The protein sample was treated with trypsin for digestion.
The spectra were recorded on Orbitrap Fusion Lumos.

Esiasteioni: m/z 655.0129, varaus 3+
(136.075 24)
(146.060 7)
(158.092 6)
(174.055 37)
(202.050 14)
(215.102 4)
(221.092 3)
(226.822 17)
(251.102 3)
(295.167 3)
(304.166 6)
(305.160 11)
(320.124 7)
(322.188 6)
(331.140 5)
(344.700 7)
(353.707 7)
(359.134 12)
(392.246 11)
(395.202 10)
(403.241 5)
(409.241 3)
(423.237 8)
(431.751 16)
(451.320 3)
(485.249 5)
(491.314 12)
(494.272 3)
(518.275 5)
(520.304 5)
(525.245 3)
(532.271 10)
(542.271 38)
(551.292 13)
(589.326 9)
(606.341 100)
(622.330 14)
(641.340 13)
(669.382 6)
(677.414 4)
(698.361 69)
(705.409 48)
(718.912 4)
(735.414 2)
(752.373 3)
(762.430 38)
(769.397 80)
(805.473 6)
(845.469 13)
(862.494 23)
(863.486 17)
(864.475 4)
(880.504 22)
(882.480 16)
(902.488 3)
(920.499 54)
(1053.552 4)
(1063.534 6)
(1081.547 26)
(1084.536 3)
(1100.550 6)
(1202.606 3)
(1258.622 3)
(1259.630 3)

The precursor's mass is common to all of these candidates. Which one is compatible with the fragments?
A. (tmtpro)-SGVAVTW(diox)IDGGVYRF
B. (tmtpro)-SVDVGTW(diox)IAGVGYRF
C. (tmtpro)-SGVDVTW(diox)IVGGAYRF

Best fit: B
Matched b and y ion counts: 5 for A, 16 for B and 9 for C.

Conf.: 90%
Assignments: Imm-Y at 136.075, internal VD at 215.102, internal GY at 221.092, y2-NH3 at 305.160, internal TW(diox) at 320.124, y2 at 322.188, b1 at 392.246, y3 at 485.249, b2 at 491.314, y4-NH3 at 525.245, y4 at 542.271, b3 at 606.341, y5 at 641.340, a4 at 677.414, y6 at 698.361, b4 at 705.409, y7-NH3 at 752.373, b5 at 762.430, y7 at 769.397, b6-H2O at 845.469, b6 at 863.486, y8 at 882.480, a7 at 1053.552, b7-H2O at 1063.534, b7 at 1081.547, y9 at 1100.550, y11 at 1258.622, y11 iso1 at 1259.630